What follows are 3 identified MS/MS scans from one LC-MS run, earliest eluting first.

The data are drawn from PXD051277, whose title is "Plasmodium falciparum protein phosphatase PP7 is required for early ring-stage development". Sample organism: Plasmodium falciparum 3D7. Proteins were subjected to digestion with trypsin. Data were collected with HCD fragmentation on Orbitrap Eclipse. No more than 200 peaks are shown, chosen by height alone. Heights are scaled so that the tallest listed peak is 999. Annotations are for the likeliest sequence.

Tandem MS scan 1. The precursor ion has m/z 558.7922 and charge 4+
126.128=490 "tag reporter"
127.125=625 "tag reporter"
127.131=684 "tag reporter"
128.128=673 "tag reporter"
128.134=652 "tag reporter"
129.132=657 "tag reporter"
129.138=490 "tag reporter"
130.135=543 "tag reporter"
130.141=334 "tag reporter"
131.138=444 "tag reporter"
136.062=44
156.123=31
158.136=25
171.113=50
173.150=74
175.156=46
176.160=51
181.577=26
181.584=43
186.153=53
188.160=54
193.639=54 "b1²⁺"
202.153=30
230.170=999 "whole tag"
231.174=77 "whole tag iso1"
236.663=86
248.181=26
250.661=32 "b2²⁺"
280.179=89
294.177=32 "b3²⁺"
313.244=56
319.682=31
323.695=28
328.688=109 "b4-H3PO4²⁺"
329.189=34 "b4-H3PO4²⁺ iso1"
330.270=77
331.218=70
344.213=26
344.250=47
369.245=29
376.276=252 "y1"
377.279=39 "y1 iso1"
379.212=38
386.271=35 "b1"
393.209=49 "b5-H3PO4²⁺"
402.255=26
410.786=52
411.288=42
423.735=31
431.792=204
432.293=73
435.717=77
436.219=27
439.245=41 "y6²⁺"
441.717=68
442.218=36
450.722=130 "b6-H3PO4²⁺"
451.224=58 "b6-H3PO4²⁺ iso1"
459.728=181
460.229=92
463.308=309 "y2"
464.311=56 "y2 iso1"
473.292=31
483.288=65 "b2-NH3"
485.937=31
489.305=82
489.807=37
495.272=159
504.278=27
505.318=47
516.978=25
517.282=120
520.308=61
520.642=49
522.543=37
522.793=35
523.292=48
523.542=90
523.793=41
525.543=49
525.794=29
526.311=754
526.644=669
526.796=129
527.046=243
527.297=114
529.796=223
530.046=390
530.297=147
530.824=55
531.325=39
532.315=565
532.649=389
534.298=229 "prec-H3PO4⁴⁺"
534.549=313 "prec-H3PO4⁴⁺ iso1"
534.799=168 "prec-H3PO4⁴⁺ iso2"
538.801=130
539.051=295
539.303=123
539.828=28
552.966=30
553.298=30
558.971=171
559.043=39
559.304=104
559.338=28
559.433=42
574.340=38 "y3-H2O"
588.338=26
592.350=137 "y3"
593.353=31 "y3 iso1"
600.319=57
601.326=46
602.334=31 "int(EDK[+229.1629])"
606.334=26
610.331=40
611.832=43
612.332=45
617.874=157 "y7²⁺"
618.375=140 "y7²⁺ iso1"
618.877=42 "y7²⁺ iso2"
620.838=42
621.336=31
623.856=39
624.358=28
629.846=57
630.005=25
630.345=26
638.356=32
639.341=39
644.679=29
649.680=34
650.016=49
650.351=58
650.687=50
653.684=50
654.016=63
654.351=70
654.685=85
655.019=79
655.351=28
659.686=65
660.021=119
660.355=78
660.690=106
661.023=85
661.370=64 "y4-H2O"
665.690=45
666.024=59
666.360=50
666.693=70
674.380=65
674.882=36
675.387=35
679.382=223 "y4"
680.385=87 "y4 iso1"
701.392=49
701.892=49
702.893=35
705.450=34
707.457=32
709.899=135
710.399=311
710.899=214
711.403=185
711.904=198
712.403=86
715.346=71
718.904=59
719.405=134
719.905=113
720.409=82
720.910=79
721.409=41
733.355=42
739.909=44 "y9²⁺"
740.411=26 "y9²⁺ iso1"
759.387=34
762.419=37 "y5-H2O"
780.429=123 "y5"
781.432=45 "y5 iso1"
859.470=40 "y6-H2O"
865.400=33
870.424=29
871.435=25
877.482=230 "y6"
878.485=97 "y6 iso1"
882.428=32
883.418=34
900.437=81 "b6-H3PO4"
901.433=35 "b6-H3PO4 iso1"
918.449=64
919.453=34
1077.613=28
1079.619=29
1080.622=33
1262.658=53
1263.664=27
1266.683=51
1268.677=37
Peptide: [+229.1629]-RNSS[+79.9663]EDK[+229.1629]PTSESK[+229.1629] [strong]; or [+229.1629]-RNS[+79.9663]SEDK[+229.1629]PTSESK[+229.1629] [very weak]
The fragments leave the site open.
Theoretical neutral mass: 2231.1403 Da | Protein match: Early transcribed membrane protein 10.2 (PF3D7_1033200, Q8IJ76) | Position in protein: 252-264 | Species: Plasmodium falciparum | Observed mass: 2231.140 Da

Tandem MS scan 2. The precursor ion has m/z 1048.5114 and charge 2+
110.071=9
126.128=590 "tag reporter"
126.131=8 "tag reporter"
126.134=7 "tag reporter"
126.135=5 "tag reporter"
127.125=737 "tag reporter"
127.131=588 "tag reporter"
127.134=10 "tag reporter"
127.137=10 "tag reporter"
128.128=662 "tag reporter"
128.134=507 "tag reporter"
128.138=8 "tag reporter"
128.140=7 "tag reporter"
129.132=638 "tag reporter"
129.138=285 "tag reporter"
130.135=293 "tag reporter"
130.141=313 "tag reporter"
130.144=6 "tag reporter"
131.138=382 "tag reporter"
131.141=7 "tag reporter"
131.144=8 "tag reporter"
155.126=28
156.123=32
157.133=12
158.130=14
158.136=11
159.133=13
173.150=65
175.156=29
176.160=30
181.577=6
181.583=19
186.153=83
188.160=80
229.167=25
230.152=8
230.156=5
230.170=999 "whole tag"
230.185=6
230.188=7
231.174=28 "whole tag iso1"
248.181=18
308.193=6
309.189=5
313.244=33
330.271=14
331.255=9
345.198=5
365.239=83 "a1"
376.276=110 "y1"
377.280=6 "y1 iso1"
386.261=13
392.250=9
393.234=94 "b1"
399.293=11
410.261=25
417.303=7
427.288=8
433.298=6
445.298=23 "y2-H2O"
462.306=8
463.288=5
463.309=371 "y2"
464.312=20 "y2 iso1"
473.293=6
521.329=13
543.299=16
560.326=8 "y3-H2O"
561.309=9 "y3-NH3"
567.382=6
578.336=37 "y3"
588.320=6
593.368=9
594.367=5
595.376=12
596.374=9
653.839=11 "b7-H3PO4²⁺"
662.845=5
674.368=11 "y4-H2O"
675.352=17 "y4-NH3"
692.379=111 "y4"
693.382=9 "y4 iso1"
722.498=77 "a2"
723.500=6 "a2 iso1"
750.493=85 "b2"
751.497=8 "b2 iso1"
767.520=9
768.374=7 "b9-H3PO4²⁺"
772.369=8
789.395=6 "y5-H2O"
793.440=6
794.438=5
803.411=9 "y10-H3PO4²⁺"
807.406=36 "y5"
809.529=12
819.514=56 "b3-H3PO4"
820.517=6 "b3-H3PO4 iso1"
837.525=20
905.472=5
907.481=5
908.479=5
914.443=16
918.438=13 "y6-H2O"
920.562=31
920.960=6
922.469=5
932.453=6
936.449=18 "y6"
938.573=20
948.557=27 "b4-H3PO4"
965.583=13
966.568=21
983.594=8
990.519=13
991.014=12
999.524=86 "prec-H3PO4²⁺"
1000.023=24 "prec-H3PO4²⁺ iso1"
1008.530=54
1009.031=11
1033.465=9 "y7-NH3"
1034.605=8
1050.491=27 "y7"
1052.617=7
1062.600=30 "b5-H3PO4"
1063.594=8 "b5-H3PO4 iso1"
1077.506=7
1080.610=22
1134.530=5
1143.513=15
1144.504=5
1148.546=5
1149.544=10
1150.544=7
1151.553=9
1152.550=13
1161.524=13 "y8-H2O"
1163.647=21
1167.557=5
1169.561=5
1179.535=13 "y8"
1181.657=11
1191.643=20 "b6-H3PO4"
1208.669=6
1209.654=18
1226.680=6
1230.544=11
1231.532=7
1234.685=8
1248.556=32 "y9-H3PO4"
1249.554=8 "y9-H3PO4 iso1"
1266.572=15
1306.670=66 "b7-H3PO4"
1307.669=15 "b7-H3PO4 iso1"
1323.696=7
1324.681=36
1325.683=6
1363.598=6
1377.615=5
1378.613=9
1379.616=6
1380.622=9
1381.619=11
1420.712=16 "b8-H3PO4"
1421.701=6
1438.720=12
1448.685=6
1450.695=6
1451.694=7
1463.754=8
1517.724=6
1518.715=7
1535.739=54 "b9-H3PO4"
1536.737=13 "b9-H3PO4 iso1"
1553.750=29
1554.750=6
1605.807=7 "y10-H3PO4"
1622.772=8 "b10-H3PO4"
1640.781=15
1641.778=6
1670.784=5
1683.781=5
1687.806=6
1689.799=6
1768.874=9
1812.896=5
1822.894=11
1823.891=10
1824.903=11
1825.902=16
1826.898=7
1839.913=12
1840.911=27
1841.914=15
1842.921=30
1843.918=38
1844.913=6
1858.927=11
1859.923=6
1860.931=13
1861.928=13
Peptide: [+229.1629]-YK[+229.1629]S[+79.9663]ENEDNDSK[+229.1629] [very strong]
Theoretical neutral mass: 2095.0079 Da | Observed mass: 2095.008 Da

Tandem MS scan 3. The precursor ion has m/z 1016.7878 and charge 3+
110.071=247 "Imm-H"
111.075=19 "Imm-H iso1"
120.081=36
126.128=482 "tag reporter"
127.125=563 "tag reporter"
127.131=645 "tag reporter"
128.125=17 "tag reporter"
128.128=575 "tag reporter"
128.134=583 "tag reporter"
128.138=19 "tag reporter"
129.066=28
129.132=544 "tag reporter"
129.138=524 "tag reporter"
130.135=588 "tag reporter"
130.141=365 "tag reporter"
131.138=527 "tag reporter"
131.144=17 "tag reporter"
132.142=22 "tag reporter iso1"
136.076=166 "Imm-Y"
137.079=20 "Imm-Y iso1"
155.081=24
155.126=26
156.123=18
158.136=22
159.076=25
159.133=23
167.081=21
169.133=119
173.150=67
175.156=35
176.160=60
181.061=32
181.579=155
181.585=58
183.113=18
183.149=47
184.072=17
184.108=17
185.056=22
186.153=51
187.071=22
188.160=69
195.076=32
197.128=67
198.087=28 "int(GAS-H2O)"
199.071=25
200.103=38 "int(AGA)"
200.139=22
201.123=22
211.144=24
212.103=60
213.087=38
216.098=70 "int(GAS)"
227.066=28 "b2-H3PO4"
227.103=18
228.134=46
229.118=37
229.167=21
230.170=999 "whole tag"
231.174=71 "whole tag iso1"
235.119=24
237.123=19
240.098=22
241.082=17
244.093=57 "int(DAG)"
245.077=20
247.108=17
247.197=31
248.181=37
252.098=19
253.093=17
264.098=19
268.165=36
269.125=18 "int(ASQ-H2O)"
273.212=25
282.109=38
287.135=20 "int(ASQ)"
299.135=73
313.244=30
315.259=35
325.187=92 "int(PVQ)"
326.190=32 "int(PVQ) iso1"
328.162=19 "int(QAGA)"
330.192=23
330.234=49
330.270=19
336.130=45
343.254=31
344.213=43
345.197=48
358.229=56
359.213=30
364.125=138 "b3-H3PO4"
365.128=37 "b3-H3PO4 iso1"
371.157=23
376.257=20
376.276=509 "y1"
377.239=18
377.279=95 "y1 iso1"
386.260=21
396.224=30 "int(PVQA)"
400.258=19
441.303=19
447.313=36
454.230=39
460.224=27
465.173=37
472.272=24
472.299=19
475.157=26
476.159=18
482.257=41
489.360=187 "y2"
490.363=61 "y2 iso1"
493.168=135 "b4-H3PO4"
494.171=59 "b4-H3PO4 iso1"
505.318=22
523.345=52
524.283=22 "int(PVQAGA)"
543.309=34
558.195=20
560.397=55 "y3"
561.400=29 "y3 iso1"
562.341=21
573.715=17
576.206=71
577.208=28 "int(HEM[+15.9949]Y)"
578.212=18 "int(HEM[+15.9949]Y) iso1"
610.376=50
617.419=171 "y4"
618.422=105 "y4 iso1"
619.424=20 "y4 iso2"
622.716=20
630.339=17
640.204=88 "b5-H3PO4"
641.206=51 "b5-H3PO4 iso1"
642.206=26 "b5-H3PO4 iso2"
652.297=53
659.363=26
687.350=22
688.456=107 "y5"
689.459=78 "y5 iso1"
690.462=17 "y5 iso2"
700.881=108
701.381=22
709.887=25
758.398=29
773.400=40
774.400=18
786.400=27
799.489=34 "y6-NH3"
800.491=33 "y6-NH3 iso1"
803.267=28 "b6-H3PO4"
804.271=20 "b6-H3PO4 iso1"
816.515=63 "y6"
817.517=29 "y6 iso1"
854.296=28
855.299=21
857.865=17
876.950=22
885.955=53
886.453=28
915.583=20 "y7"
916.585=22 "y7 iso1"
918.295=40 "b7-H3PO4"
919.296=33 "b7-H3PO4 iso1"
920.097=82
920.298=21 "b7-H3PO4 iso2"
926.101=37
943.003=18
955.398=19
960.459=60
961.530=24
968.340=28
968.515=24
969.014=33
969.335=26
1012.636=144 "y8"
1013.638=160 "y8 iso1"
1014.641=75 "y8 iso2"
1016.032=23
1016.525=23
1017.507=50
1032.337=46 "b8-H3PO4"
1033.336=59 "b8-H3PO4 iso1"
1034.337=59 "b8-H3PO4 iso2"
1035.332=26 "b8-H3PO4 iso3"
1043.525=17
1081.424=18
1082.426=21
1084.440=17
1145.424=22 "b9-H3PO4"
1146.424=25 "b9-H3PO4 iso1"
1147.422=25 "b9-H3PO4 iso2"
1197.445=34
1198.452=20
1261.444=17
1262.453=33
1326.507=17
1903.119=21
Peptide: [+42.0106]-S[+79.9663]DHEM[+15.9949]YDNIDAGASQTYPVQAGAIK[+229.1629] [strong]
Theoretical neutral mass: 3047.3423 Da | Protein match: Eukaryotic translation initiation factor 5A (PF3D7_1204300, Q8I603) | Position in protein: 2-26 | Species: Plasmodium falciparum | Observed mass: 3047.342 Da